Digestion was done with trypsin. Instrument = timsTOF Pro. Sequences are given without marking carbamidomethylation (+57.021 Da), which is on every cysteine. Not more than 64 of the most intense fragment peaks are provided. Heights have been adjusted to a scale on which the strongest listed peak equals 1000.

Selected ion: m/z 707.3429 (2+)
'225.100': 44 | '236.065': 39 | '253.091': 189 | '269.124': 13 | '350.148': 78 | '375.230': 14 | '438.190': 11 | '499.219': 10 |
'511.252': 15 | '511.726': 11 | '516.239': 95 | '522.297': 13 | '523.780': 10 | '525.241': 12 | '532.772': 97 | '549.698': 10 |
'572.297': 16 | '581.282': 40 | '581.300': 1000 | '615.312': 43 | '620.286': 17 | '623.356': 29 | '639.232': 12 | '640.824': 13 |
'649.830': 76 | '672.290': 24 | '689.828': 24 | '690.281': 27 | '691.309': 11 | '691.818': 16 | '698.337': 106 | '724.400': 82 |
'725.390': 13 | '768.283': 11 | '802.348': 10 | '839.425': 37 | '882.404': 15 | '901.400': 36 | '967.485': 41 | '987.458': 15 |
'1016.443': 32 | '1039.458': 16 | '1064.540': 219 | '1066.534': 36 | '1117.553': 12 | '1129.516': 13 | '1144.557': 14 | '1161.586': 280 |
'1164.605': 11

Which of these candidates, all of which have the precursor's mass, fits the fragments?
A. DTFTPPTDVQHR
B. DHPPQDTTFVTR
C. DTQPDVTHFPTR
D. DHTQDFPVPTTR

DHPPQDTTFVTR, choice B.

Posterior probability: 99%
Ions assigned: [(225.100, "a2+"), (253.091, "b2+"), (350.148, "b3+"), (375.230, "y3+"), (522.297, "y4+"), (532.772, "y9++"), (572.297, "y10-H2O++"), (581.300, "y10++"), (620.286, "b11++"), (623.356, "y5+"), (640.824, "y11-H2O++"), (649.830, "y11++"), (690.281, "b6+"), (698.337, "parent-H2O++"), (724.400, "y6+"), (839.425, "y7+"), (967.485, "y8+"), (1039.458, "b9+"), (1064.540, "y9+"), (1144.557, "y10-NH3+"), (1161.586, "y10+")]